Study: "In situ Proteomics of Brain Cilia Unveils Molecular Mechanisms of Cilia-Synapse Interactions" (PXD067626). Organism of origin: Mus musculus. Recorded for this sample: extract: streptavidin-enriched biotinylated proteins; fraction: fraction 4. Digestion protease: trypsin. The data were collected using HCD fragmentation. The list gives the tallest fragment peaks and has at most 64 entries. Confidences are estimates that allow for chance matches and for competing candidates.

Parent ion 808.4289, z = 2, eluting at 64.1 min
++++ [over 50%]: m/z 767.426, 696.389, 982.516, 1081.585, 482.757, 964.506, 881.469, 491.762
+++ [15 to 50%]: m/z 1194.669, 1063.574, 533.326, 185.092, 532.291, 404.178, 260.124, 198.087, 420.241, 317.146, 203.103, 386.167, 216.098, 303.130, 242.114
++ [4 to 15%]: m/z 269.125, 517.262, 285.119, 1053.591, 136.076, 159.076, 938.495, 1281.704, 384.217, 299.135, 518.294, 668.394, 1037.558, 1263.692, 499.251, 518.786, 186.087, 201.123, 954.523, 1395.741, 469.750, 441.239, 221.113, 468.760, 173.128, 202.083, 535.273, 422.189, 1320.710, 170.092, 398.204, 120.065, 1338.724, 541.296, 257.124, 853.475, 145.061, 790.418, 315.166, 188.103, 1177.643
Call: [+304.2071]-DLYANTVLSGGTT
Estimated probability: 99%
Modified residues: a TMTpro tag on the N-terminus
Formula: C64[13C]7H115N15[15N]2O25
Theoretical neutral mass: 1614.8426 Da
Precursor error: +0.4 ppm
Backbone bonds with an ion: 12 of 12
Cleavage: one end was not made by the enzyme
Order not fixed by the main ion series: none
Ions assigned:
120.065 → y1
136.076 → immonium Y
145.061 → internal SG
159.076 → internal GT
173.128 → internal TV-28
186.087 → internal AN
188.103 → internal NT-28
198.087 → internal NT-18
201.123 → internal TV
202.083 → internal SGG
203.103 → y2-18
216.098 → internal NT
221.113 → y2
260.124 → y3-18
303.130 → internal SGGT
315.166 → internal NTV
317.146 → y4-18
404.178 → y5-18
420.241 → b1
422.189 → y5
517.262 → y6-18
533.326 → b2
535.273 → y6
668.394 → a3
696.389 → b3
767.426 → b4
853.475 → a5
881.469 → b5
954.523 → a6
964.506 → b6-18
982.516 → b6
1053.591 → a7
1063.574 → b7-18
1081.585 → b7
1177.643 → b8-17
1194.669 → b8
1263.692 → b9-18
1281.704 → b9
1320.710 → b10-18
1338.724 → b10
1395.741 → b11